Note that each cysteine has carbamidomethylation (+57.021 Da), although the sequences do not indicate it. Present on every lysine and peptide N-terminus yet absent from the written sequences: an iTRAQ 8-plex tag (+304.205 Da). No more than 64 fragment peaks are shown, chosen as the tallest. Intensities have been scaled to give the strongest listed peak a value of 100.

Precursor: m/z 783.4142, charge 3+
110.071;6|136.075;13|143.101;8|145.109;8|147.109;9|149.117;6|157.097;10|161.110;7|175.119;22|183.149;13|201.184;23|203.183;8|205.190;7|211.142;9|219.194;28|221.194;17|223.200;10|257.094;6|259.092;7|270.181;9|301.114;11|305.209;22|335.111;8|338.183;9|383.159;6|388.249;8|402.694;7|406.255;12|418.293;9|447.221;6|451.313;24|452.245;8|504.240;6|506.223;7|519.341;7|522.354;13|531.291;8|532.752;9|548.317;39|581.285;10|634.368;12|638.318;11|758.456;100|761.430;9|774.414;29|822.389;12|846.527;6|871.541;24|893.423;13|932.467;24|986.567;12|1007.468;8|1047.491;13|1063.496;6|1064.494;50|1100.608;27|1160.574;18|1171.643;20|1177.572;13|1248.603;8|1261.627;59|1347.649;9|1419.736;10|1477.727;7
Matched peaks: 136.08 = immonium Y, 175.12 = y1, 183.15 = LP-CO internal, 211.14 = LP internal, 301.11 = AND internal, 305.21 = tag ion, 338.18 = y2, 452.25 = b1, 531.29 = y4-NH3, 548.32 = y4, 581.29 = b2, 634.37 = y11-NH3²⁺, 638.32 = b3, 758.46 = y6, 822.39 = b5, 871.54 = y7, 893.42 = b6, 986.57 = y8, 1007.47 = b8, 1064.49 = b9, 1100.61 = y9, 1171.64 = y10, 1177.57 = b10, 1248.60 = b11
Candidates: {"M[+15.9949]EGPSAGGGLANDLPLPLYR": "99%"}
Mods: oxidation on M1
Calculated mass: 2347.2149 Da
Precursor mass error: +2.5 ppm
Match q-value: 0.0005
Protein: Uncharacterized protein (PTTT1_LOCUS28047, A0A8J9S923)
Protein's organism: Phaeodactylum tricornutum
Order not fixed by the main ion series: P4-S5, P15-L16, P17-L18

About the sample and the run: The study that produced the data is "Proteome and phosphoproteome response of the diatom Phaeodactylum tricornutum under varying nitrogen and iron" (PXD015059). The sample was obtained from Phaeodactylum tricornutum. Sample details: material: cells. Proteins were subjected to digestion with trypsin. Mass spectrometer: LTQ Orbitrap Velos.